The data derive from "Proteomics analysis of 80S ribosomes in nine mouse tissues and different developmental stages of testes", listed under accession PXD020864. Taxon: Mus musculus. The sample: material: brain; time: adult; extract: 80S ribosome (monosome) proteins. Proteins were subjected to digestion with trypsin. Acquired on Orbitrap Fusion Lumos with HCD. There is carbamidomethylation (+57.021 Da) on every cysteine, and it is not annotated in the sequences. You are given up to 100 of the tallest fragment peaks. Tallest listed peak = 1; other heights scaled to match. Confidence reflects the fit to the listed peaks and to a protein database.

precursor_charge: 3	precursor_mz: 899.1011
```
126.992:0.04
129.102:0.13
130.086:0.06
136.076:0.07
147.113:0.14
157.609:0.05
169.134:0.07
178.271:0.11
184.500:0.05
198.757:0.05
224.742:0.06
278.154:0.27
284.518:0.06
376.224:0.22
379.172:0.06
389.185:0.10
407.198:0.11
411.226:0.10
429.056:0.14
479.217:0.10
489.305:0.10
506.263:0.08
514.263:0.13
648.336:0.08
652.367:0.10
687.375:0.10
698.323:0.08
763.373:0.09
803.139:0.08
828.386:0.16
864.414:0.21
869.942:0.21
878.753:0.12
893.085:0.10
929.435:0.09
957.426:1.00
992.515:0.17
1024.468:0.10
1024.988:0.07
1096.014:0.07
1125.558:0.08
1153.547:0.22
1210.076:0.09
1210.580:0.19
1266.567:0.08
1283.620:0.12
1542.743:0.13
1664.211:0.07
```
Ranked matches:
1. LREDENAEPVGTTYQKTDAAVEMK (prob. 99%)
Formula: C113H183N31O43S
Monoisotopic mass: 2694.2807 Da
Precursor error: +0.3 ppm
Explained intensity: 72%
Cleavages seen: 15 of 23
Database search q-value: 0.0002
Protein: Drebrin (Dbn1, Q9QXS6)
Position in protein: 150-173
Precursor neutral mass: 2694.281 Da
Identified fragments: 129.10 = y1-18, 130.09 = y1-17, 136.08 = immonium Y, 147.11 = y1, 278.15 = y2, 379.17 = b6^2+, 389.19 = y3-18, 407.20 = y3, 479.22 = b8^2+, 506.26 = y4, 514.26 = b4, 648.34 = y6, 698.32 = b13-17^2+, 763.37 = y7, 828.39 = b7, 864.41 = y8, 869.94 = y16^2+, 893.09 = precursor-18^3+, 929.44 = a8, 957.43 = b8, 992.52 = y9, 1024.47 = b18^2+, 1125.56 = a10, 1153.55 = b10, 1210.58 = b11, 1266.57 = b23-17^2+, 1283.62 = y11, 1542.74 = y14